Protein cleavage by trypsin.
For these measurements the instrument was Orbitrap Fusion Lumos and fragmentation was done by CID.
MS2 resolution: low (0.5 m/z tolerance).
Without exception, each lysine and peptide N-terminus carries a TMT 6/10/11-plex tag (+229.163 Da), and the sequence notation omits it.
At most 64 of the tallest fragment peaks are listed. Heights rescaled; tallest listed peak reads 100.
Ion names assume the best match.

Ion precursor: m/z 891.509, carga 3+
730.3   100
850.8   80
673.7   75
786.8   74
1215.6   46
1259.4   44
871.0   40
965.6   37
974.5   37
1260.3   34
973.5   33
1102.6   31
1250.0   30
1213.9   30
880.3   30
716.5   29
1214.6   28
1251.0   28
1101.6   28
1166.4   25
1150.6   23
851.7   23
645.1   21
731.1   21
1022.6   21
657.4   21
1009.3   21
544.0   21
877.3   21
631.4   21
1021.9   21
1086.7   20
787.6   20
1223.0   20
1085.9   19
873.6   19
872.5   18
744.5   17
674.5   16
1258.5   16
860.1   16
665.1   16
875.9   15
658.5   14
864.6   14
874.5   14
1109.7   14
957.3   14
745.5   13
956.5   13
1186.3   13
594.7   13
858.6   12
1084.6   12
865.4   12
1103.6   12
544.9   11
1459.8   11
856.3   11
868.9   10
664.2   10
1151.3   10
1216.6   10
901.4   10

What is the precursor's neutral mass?
Result 2671.505 Da; calc: (m/z − 1.00728) × 3.

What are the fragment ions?
631.4 -> y5; 744.5 -> y6 +L; 872.5 -> y7 +Q; 973.5 -> y8 +T; 1101.6 -> y9 +Q; 1214.6 -> y10 +L; 858.6 -> y15²⁺; 1086.7 -> b5; 544.0 -> b5²⁺; 594.7 -> b6²⁺ +T; 645.1 -> b7²⁺ +T; 673.7 -> b8²⁺ +G; 730.3 -> b9²⁺ +I; 786.8 -> b10²⁺ +L; 850.8 -> b11²⁺ +Q; 901.4 -> b12²⁺ +T; 1021.9 -> b14²⁺ +QL; 1085.9 -> b15²⁺ +Q; 1150.6 -> b16²⁺ +E; 1250.0 -> b18²⁺ +AQ

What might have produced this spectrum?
{"LKEQETTGILQTQLQEAQR": "very strong, 99%"}

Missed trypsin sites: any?
1 (after K2).

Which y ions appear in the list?
y5, y6, y7, y8, y9, y10 and y15.

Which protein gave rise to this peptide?
Centrosome-associated protein CEP250 (CEP250, Q9BV73), residues 960 to 978.

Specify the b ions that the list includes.
b5, b6, b7, b8, b9, b10, b11, b12, b14, b15, b16 and b18.